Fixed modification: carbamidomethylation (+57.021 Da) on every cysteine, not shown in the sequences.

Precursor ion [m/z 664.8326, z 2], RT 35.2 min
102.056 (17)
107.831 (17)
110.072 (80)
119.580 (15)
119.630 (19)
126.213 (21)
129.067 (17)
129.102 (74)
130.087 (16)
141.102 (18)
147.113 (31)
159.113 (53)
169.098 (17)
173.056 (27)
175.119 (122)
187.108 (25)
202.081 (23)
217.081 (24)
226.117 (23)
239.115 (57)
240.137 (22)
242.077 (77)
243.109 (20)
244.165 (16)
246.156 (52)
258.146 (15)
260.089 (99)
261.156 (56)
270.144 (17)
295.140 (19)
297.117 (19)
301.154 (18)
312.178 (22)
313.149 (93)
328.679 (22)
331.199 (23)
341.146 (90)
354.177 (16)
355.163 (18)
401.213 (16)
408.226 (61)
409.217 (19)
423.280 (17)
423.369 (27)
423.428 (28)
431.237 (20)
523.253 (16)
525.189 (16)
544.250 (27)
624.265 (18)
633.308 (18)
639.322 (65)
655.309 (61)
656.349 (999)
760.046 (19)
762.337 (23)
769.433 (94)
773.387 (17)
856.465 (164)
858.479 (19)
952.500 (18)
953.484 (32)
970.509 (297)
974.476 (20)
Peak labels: y5+ 656.35; y8+ 970.51; y7+ 856.47; y1+ 175.12; b3+ 260.09; y6+ 769.43; b4-H2O+ 341.15; b3-H2O+ 242.08; y5-NH3+ 639.32; b7-H2O+ 655.31; SV-CO internal 159.11; y8-NH3+ 953.48; b2+ 173.06; SV internal 187.11; NS internal 202.08; PQ internal 226.12; y3+ 431.24; y8-H2O+ 952.50; SV-H2O internal 169.10; PQQ internal 354.18
Candidate: GDSVNSLPQQQR (prob. 99%)
Modifications: none
Elemental formula: C53H89N19O21
Calculated mass: 1327.6480 Da
Matched intensity: 66%
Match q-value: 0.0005
Organism: Drosophila melanogaster
Measured neutral mass: 1327.651 Da

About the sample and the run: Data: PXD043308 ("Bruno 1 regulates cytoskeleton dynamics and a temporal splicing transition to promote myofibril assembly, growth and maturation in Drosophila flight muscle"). Derived from Drosophila melanogaster. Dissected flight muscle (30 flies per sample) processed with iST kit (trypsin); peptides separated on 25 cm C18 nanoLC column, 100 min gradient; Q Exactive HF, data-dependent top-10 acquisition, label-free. Sample details: material: flight muscle. Digested with trypsin. The instrument in this experiment was Q Exactive HF; ions were fragmented by HCD.